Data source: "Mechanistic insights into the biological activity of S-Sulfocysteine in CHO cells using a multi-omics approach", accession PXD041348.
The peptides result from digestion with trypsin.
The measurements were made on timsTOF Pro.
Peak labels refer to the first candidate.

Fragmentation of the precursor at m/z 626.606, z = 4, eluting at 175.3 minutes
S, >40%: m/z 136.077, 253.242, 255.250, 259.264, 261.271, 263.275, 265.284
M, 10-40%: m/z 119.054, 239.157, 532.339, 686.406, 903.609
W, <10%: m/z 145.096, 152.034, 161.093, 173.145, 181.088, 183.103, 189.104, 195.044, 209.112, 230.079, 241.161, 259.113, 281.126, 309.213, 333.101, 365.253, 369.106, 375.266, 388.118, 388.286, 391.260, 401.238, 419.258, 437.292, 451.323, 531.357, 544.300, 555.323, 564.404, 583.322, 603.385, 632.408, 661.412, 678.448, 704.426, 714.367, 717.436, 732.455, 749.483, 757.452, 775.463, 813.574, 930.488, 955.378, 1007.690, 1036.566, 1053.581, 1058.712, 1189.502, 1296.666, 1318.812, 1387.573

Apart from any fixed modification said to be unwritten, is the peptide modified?
Yes. Modification entry: a TMTpro tag on the N-terminus and a TMTpro tag on K17.

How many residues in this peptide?
It has 17 residues.

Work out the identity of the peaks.
y1 +K[TMTpro] (451.32); y2 +L (564.40); y3 +N (678.45); y4 +A (749.48); b1 +[TMTpro]-N (419.26); b2 +L (532.34); b3 +A (603.39); b4 +T (704.43); b5 +A (775.46); y4-17 (732.46); y9-18 (1318.81); b5-18 (757.45); b9-18 (1296.67); a1 (391.26); immonium Y (136.08)

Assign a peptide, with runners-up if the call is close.
  [TMTpro]-NLATAYDNFVELVANLK[TMTpro] (confidence 0.99)

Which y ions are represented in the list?
y1, y2, y3 and y4.

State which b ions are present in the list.
b1, b2, b3, b4 and b5.

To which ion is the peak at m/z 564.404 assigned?
The m/z 564.404 peak is y2, meaning the last 2 residues (LK), charge 1+.